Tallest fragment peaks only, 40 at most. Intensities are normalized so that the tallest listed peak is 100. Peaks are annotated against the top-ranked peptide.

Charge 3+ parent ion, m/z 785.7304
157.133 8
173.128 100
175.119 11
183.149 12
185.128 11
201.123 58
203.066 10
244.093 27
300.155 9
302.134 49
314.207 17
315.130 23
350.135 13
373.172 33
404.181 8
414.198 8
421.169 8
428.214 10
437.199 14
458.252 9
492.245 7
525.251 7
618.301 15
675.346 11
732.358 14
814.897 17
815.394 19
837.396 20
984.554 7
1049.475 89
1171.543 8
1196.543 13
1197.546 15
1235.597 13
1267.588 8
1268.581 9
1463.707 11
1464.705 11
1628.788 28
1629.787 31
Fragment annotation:
ion	m/z
a2	173.128
b2	201.123
int. LAD	300.155
b3	314.207
int. ADQ	315.130
int. YAD	350.135
int. ADQV	414.198
int. LADQ	428.214
int. PGFR	458.252
y14 2+	814.897
y14 2+ iso1	815.394
y10	1171.543
y14	1628.788
y14 iso1	1629.787
Possible sequences:
#1 SILADQVPGFRPPPHYADLDF (60%)
#2 something else (40%)
Precursor neutral mass: 2354.169 Da

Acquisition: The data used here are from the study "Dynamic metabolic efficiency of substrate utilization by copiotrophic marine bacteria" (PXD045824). The study covers Alteromonas macleodii and Ruegeria pomeroyi DSS-3. The sample: strain: DSS-3; material: cells; medium: acetate. Peptides were generated by digestion with trypsin. Measured on Orbitrap Fusion.